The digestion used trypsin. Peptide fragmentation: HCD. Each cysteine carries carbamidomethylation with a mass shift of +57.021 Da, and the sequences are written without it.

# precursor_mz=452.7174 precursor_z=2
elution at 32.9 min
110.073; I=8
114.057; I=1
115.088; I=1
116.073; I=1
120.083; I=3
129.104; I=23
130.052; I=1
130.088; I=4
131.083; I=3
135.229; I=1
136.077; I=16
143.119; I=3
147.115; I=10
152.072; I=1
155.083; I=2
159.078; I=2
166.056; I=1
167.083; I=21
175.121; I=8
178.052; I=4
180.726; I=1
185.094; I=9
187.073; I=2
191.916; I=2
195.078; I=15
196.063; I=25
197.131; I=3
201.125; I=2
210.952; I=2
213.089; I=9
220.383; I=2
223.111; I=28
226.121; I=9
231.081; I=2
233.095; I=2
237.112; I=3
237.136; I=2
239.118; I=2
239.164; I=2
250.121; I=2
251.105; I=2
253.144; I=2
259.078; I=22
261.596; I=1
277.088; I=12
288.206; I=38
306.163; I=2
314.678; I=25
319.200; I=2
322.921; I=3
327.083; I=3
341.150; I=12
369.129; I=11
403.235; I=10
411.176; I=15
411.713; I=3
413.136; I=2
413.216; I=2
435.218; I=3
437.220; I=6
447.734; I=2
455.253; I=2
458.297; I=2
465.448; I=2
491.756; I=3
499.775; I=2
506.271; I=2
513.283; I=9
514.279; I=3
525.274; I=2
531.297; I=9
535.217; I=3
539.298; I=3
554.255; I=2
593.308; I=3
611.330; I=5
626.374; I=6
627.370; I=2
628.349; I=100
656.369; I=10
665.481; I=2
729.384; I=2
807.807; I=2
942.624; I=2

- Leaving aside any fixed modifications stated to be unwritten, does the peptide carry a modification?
  The answer is yes: oxidation on M2.

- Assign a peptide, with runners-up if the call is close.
  EM[Oxidation]PQDLR
Match confidence: 99%

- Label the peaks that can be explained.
  175.121: y1 +R; 288.206: y2 +L; 403.235: y3 +D; 531.297: y4 +Q; 628.349: y5 +P; 314.678: y5^2; 277.088: b2 +EM[Oxidation]; 513.283: y4-H2O; 306.163: y5-NH3^2; 213.089: b2-CH4SO; 259.078: b2-H2O; 341.150: internal-PQD